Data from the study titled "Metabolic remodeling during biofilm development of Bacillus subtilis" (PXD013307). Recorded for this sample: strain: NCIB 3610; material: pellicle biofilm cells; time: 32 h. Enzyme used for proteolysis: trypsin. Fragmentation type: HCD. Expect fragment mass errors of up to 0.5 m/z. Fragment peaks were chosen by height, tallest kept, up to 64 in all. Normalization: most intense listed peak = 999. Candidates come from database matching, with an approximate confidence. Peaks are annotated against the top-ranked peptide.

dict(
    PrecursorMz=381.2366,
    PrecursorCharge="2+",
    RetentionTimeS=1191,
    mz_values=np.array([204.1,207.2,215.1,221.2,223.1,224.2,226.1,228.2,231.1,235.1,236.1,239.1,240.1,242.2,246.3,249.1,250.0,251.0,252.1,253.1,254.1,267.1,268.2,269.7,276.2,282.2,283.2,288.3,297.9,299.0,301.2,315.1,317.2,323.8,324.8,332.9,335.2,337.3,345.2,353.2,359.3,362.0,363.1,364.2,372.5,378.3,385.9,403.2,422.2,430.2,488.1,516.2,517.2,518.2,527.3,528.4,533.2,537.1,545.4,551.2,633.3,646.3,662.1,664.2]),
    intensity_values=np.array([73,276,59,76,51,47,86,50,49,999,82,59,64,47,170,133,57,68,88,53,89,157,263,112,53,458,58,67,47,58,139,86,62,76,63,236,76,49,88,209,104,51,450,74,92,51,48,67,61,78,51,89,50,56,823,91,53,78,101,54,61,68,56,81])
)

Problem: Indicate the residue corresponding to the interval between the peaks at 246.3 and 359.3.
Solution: Spacing 113.0 -> leucine or isoleucine (L/I), residue mass 113.1.

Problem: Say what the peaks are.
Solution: 246.3 = y2, 359.3 = y3, 527.3 = y5, 664.2 = y6, 332.9 = y6(2+), 235.1 = b2, 403.2 = b4, 516.2 = b5, 207.2 = a2, 372.5 = p-H2O(2+), 528.4 = y5 M+1

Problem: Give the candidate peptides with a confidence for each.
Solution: PHPAIVK
Assignment confidence: 0.98